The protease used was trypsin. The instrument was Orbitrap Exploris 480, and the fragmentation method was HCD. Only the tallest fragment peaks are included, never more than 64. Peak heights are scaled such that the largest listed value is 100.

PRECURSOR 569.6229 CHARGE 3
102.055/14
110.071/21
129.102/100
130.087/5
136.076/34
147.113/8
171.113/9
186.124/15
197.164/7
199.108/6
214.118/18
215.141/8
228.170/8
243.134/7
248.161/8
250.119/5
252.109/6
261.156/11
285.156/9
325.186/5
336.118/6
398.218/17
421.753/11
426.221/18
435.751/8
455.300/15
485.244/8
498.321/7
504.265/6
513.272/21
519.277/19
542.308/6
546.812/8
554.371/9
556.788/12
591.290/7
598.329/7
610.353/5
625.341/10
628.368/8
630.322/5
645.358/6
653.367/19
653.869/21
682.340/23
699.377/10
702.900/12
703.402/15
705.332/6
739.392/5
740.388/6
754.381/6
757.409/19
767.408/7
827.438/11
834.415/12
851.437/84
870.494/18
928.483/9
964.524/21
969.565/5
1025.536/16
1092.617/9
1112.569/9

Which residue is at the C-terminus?
The residue is lysine (K).

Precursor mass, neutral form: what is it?
Applying (m/z − 1.00728) × 3 yields 1705.847 Da.

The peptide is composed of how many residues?
It contains 16 residues.

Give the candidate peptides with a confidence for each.
LGNYFSPTGATLSNHK (99%)

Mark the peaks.
110.071 is imm. H, 129.102 is y1-H2O, 130.087 is y1-NH3, 136.076 is imm. Y, 147.113 is y1, 171.113 is b2, 285.156 is b3, 398.218 is y3, 485.244 is y4, 504.265 is y10-H2O++, 513.272 is y10++, 556.788 is y11++, 598.329 is y5, 630.322 is y12++, 699.377 is y6, 827.438 is y8, 928.483 is y9, 1025.536 is y10, 1112.569 is y11
Probably co-isolated: KKELEELVNVKIPENLHNK (4+), giving 261.156 is y2, 625.341 is y5, 628.368 is b5, 754.381 is y6, 757.409 is b6, 851.437 is y7, 870.494 is b7, 964.524 is y8, 969.565 is b8, 1092.617 is y9